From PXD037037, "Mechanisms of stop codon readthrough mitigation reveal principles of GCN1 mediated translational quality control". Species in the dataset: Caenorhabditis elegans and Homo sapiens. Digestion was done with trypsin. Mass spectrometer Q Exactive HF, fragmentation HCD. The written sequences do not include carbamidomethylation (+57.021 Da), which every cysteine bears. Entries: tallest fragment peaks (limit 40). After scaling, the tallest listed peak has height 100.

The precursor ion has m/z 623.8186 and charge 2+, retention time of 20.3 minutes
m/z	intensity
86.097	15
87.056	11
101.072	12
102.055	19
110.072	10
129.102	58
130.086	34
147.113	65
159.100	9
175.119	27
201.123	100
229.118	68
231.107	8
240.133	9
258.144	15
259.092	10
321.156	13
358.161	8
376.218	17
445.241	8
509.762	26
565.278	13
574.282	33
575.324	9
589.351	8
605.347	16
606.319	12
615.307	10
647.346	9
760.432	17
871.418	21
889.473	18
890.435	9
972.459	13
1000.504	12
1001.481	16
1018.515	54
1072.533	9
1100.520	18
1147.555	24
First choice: VEEELRDTQK [confident, 99%]
Mods: none
Mass error: +2.0 ppm
Bonds covered: 8 of 9
Source protein: Tropomyosin isoforms a/b/d/f (lev-11, Q22866)
Location: 39-48
Precursor neutral mass: 1245.623 Da
Order not fixed by the main ion series: R6-D7
Peak annotations:
a2+: 201.123
b2+: 229.118
y1+: 147.113
y1-H2O+: 129.102
y8+: 1018.515
y1-NH3+: 130.086
y9++: 574.282
y8++: 509.762
y9+: 1147.555
b7+: 871.418
imm E: 102.055
y7+: 889.473
b9+: 1100.520
y3+: 376.218
y6+: 760.432
y8-NH3+: 1001.481
imm L/I: 86.097
y2-NH3+: 258.144
y9-H2O++: 565.278
b8+: 972.459
imm Q: 101.072
y8-H2O+: 1000.504
int EE: 259.092
prec-NH3++: 615.307
a9+: 1072.533
y5+: 647.346
b3+: 358.161
y7++: 445.241